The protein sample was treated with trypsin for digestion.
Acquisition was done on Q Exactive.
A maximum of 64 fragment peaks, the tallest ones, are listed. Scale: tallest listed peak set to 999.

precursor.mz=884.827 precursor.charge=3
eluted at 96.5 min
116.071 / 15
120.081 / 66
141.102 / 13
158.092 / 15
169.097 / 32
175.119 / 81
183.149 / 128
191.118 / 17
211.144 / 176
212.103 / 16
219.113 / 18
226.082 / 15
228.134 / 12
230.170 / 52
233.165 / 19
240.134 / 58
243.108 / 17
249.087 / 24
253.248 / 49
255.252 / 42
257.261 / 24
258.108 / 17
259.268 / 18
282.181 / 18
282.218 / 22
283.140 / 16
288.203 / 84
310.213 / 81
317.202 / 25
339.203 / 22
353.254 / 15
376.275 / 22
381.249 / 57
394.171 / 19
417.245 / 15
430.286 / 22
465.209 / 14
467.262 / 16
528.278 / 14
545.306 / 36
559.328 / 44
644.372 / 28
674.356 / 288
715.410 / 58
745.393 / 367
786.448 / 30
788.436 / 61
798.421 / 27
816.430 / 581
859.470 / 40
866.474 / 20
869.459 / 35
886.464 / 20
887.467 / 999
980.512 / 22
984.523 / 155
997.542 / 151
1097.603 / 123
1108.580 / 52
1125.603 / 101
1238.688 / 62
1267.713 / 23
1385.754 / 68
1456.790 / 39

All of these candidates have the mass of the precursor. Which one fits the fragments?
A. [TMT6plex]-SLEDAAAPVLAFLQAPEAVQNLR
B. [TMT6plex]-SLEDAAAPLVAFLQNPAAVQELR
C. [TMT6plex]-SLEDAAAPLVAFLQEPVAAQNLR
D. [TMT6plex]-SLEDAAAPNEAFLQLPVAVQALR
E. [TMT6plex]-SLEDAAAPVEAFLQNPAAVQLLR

Which one? B, [TMT6plex]-SLEDAAAPLVAFLQNPAAVQELR.

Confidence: 99%
Fragment ions: 120.081 = F immonium, 141.102 = int AP-CO, 158.092 = y1-NH3, 169.097 = int AP, 175.119 = y1, 183.149 = int PL-CO, 191.118 = int AF-CO, 211.144 = int PL, 212.103 = int NP, 219.113 = int AF, 228.134 = int VQ, 230.170 = whole tag, 240.134 = int AAP, 243.108 = int QN, 258.108 = int QE, 282.181 = int APL, 283.140 = int NPA, 288.203 = y2, 310.213 = int PLV, 317.202 = b1, 339.203 = int PAAV, 381.249 = int APLV, 417.245 = y3, 430.286 = b2, 467.262 = int PAAVQ, 528.278 = y4-NH3, 545.306 = y4, 559.328 = b3, 644.372 = y5, 674.356 = b4, 715.410 = y6, 745.393 = b5, 786.448 = y7, 788.436 = a6, 798.421 = b6-H2O, 816.430 = b6, 859.470 = a7, 866.474 = y8-NH3, 869.459 = b7-H2O, 887.467 = b7, 980.512 = y9-NH3, 984.523 = b8, 997.542 = y9, 1097.603 = b9, 1108.580 = y10-NH3, 1125.603 = y10, 1238.688 = y11, 1267.713 = b11, 1385.754 = y12, 1456.790 = y13